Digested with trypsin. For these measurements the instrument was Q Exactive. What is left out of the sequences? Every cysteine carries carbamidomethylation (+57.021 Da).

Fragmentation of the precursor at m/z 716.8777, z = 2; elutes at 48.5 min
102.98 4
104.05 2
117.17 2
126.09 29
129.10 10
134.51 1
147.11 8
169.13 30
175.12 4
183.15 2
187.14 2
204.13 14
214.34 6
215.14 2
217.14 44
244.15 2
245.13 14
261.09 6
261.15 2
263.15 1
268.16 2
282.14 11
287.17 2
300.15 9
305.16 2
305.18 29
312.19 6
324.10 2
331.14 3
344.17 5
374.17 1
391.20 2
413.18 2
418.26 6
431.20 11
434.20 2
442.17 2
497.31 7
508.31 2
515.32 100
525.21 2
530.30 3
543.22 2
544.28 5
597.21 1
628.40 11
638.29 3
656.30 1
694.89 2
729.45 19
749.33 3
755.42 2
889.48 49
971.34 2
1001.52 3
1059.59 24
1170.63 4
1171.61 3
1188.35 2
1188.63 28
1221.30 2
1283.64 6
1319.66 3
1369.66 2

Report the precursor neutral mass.
1431.741 Da, i.e. (m/z − 1.00728) × 2.

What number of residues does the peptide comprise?
It contains 12 residues.

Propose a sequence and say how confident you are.
IMEK[Acetyl]CTLPLTGK (confidence 0.99)

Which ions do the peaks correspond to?
104.05 immonium M, 126.09 immonium K(ac)-NH3, 129.10 y1-H2O+, 147.11 y1+, 187.14 internal TL-CO, 204.13 y2+, 215.14 internal TL, 217.14 a2+, 245.13 b2+, 261.09 internal ME, 282.14 internal EK[Acetyl]-H2O, 287.17 y3-H2O+, 300.15 internal EK[Acetyl], 305.18 y3+, 312.19 internal TLP, 331.14 internal K[Acetyl]C, 374.17 b3+, 413.18 internal MEK[Acetyl]-H2O, 418.26 y4+, 431.20 internal MEK[Acetyl], 497.31 y5-H2O+, 515.32 y5+, 530.30 y9++, 544.28 b4+, 628.40 y6+, 729.45 y7+, 889.48 y8+, 1059.59 y9+, 1188.63 y10+, 1319.66 y11+

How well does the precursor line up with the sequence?
The calculated m/z equals 716.8806; accordingly, the error equals -4.0 ppm.